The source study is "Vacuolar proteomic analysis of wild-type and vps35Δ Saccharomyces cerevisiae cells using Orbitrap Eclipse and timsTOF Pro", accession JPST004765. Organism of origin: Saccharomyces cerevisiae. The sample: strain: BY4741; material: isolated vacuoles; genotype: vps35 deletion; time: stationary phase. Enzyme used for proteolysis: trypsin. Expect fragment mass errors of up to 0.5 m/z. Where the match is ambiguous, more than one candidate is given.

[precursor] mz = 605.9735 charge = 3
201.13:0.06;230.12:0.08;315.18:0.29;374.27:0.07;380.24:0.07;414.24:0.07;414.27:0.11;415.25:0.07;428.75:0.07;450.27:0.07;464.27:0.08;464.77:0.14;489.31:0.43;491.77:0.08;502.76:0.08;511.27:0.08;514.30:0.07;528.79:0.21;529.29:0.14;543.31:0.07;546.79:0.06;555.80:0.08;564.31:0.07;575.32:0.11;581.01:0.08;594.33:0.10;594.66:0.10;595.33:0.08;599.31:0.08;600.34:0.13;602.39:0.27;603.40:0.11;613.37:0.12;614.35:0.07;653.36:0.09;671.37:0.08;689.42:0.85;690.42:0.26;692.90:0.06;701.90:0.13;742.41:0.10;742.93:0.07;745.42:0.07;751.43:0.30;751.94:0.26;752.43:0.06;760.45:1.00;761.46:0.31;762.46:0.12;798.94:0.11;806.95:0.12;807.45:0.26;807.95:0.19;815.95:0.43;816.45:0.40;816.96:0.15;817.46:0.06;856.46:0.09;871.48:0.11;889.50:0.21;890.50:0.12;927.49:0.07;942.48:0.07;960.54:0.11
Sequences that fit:
* GQEVK[Carbamidomethyl]EQAEASIDNLK (0.75)
* anything else (0.25)
Neutral mass: 1814.899 Da
Annotation: b_3 at 315.18 | y_3 at 374.27 | b_4 at 414.27 | b_7++ at 428.75 | b_8++ at 464.27 | y_4 at 489.31 | b_9++ at 528.79 | b_10++ at 564.31 | b_5 at 599.31 | y_5 at 602.39 | y_5 isotope at 603.40 | y_6-H2O at 671.37 | y_6 at 689.42 | y_6 isotope at 690.42 | y_12-H2O++ at 692.90 | y_12++ at 701.90 | y_7-H2O or y_13-H2O++ at 742.41 | y_13++ at 751.43 | y_7 at 760.45 | y_7 isotope at 761.46 | y_14-H2O++ at 806.95 | y_14++ at 815.95 | b_7 at 856.46 | y_8 at 889.50 | y_8 isotope at 890.50 | b_8 at 927.49 | y_9-H2O at 942.48 | y_9 at 960.54